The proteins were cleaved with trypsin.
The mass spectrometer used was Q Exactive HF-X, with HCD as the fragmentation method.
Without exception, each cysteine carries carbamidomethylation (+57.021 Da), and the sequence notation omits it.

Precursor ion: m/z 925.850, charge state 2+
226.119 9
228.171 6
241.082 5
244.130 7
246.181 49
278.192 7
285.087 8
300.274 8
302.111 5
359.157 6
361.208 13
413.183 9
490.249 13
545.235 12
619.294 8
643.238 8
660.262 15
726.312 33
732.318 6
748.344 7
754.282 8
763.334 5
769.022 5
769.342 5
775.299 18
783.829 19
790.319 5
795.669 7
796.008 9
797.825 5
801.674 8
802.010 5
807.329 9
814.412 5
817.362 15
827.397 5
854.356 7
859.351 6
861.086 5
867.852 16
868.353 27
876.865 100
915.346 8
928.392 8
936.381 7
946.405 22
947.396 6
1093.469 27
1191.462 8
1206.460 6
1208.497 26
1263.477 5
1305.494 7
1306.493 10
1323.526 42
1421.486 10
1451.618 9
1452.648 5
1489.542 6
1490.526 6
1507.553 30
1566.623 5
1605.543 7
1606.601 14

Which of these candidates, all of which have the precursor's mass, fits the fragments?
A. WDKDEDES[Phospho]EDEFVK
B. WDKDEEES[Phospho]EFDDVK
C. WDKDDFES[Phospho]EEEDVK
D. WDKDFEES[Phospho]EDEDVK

It's C: WDKDDFES[Phospho]EEEDVK. Totals of matched b and y ions: 7 for A, 9 for B, 17 for C and 10 for D.

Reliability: very strong, 99%
Peak assignments:
m/z 228.171: y2-H2O
m/z 244.130: internal DK
m/z 246.181: y2
m/z 302.111: b2
m/z 359.157: internal DKD
m/z 361.208: y3
m/z 413.183: b3-NH3
m/z 490.249: y4
m/z 545.235: b4
m/z 619.294: y5
m/z 643.238: b5-NH3
m/z 660.262: b5
m/z 726.312: y12-H3PO4^2+
m/z 748.344: y6
m/z 754.282: b12-H3PO4^2+
m/z 775.299: y12^2+
m/z 783.829: y13-H3PO4^2+
m/z 790.319: b6-NH3
m/z 807.329: b6
m/z 817.362: y7-H3PO4
m/z 876.865: precursor-H3PO4^2+
m/z 915.346: y7
m/z 936.381: b7
m/z 946.405: y8-H3PO4
m/z 1093.469: y9-H3PO4
m/z 1191.462: y9
m/z 1208.497: y10-H3PO4
m/z 1263.477: b10-H3PO4
m/z 1306.493: y10
m/z 1323.526: y11-H3PO4
m/z 1421.486: y11
m/z 1451.618: y12-H3PO4
m/z 1490.526: b11
m/z 1507.553: b12-H3PO4
m/z 1566.623: y13-H3PO4
m/z 1605.543: b12
m/z 1606.601: b13-H3PO4